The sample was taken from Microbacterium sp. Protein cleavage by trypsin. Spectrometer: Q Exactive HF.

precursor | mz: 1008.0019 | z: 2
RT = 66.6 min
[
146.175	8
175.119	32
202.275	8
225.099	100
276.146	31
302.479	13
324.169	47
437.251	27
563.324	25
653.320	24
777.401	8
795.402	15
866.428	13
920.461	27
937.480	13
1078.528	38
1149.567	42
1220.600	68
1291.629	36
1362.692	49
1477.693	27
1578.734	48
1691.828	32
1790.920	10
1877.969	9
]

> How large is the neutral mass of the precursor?
Result 2013.989 Da; calc: (m/z − 1.00728) × 2.

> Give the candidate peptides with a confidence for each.
HSVLTDAAAAASGANDQFLR 99%

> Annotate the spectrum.
- y1, 175.119
- b2, 225.099
- b3, 324.169
- b4, 437.251
- y4, 563.324
- b6, 653.320
- b8-H2O, 777.401
- b8, 795.402
- b9, 866.428
- y8, 920.461
- b10, 937.480
- y10, 1078.528
- y11, 1149.567
- y12, 1220.600
- y13, 1291.629
- y14, 1362.692
- y15, 1477.693
- y16, 1578.734
- y17, 1691.828
- y18, 1790.920
- y19, 1877.969

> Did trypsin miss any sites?
None present.

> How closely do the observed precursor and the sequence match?
The expected m/z is 1008.0007, making the error +1.2 ppm.

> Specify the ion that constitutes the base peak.
You are looking at b2 at m/z 225.099, which corresponds to the first 2 residues (HS), charge 1+.

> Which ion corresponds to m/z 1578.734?
Peak m/z 1578.734 -> y16: the last 16 residues (TDAAAAASGANDQFLR), charge 1+.